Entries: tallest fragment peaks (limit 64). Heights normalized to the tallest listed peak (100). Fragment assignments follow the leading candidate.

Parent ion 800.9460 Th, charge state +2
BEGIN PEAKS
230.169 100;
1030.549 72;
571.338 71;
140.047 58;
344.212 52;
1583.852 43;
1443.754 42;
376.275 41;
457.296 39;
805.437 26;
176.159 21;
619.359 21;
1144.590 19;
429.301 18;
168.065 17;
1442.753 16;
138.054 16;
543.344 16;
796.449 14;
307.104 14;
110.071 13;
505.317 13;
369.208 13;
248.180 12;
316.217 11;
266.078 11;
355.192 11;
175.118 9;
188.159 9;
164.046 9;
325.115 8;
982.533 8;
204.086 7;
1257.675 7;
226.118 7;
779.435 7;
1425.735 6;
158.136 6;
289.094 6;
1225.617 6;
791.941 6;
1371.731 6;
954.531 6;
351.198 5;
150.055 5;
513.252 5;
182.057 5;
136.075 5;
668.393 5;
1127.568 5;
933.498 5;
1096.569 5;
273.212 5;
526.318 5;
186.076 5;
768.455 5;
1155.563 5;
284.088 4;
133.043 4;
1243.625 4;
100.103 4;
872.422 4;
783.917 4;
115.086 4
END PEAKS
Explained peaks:
226.118,int(PQ)
230.169,cleaved tag
316.217,a1
344.212,b1
376.275,y1
429.301,a2
457.296,b2
505.317,y2
543.344,a3
571.338,b3
619.359,y3
668.393,b4
768.455,a5
791.941,precursor-H2O 2+
796.449,b5
805.437,y4
933.498,y5
954.531,a6
982.533,b6
1030.549,y6
1096.569,b7
1127.568,y7-NH3
1144.590,y7
1225.617,b8
1257.675,y8
Peptide call: [TMT6plex]-NLNPQWNEK[TMT6plex] (0.99)
Formula: C66[13C]8H115N17[15N]2O20; Monoisotopic mass: 1599.8775 Da; Mass error: -0.0 ppm; Bond coverage: 8 of 8; Protein's organism: Nematostella vectensis

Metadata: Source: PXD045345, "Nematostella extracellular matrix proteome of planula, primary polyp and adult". Sample organism: Nematostella vectensis. Sample details: material: decellularized mesoglea (extracellular matrix). Proteins were digested with trypsin. Note that the instrument was Q Exactive.